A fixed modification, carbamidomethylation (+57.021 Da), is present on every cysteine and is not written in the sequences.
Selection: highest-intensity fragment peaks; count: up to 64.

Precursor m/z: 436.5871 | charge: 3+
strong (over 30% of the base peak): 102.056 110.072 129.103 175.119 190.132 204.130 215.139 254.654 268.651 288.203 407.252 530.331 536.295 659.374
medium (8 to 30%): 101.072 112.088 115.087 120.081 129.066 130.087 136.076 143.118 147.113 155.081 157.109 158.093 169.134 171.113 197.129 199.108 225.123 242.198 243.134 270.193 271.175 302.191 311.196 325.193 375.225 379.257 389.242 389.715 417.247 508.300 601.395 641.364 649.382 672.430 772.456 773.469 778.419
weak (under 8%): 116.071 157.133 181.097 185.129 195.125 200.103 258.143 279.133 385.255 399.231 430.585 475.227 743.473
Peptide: RLHELEIELR (firm, 99%)
Modified residues: none; Elemental formula: C57H98N18O17; Calculated mass: 1306.7357 Da; Share of listed intensity explained: 65%; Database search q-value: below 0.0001; Stretches of unproven order: R1-L2
Identified fragments: 102.056 is imm E; 407.252 is b3; 268.651 is b4(2+); 288.203 is y2; 659.374 is y5; 536.295 is b4; 175.119 is y1; 110.072 is imm H; 530.331 is y4; 204.130 is b3(2+); 215.139 is internal EL-CO; 417.247 is y3; 772.456 is y6; 243.134 is internal EL; 325.193 is b5(2+); 270.193 is b2; 641.364 is y5-H2O; 158.093 is y1-NH3; 112.088 is imm R-NH3; 379.257 is a3; 389.715 is b6(2+); 508.300 is a4; 271.175 is y2-NH3; 778.419 is b6; 225.123 is internal EL-H2O; 389.242 is b3-H2O; 157.109 is y1-H2O; 242.198 is a2; 649.382 is b5; 430.585 is p-H2O(3+); 195.125 is b3-H2O(2+)

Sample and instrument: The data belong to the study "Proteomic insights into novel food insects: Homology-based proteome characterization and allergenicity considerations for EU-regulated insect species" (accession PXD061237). Sample details: material: dried whole insect powder. Cleaved with trypsin. The spectra were recorded on Q Exactive HF.